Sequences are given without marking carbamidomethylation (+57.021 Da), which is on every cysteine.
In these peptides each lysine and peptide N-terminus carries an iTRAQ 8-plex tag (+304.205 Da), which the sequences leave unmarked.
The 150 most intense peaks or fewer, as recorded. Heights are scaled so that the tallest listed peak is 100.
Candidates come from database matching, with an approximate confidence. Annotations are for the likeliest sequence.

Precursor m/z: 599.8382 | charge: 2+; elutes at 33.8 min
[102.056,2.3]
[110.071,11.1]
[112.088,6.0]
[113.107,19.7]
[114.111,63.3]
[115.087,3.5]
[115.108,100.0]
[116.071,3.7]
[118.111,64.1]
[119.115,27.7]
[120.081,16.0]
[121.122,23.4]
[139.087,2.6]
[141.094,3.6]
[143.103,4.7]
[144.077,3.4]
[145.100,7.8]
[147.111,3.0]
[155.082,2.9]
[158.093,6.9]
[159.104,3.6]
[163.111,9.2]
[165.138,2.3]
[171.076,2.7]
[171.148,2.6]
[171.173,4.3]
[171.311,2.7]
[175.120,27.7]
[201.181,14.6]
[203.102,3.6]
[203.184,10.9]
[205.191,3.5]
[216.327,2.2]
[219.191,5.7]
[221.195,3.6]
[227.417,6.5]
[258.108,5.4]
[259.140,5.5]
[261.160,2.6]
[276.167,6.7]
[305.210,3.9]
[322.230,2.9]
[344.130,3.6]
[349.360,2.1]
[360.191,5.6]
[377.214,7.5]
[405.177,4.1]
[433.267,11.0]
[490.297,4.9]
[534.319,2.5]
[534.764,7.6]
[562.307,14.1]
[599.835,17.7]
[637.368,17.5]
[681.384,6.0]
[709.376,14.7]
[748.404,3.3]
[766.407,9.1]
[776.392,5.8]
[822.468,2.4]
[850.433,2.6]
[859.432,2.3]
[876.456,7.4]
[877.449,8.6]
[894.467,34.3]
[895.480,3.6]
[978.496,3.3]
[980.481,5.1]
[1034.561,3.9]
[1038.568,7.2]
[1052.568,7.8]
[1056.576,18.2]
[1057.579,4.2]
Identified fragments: 175.120: y1, 276.167: y2, 377.214: y3, 490.297: y4, 637.368: y5, 766.407: y6, 433.267: b1, 562.307: b2, 709.376: b3, 822.468: b4, 158.093: y1-NH3, 259.140: y2-NH3, 360.191: y3-NH3, 748.404: y6-H2O, 534.319: a2, 681.384: a3, 599.835: parent++, 102.056: immonium E, 112.088: immonium R-NH3, 305.210: tag ion, 113.107: tag reporter, 114.111: tag reporter, 115.108: tag reporter, 118.111: tag reporter, 119.115: tag reporter, 121.122: tag reporter
Peptide call: QEFLTTR (0.99)
Elemental formula: C46[13C]7H87N14[15N]O16; Mass error: -3.5 ppm; Share of listed intensity explained: 63%; Bonds covered: 6 of 6; Order not fixed by the main ion series: none

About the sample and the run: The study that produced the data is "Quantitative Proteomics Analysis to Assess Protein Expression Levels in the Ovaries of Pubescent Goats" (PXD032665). This sample is of Capra hircus origin. Sample details: strain: Anhui white goat; material: ovary; itraq mix: prepubertal and pubertal ovaries. For digestion, trypsin was used. Analysis was carried out on Q Exactive HF.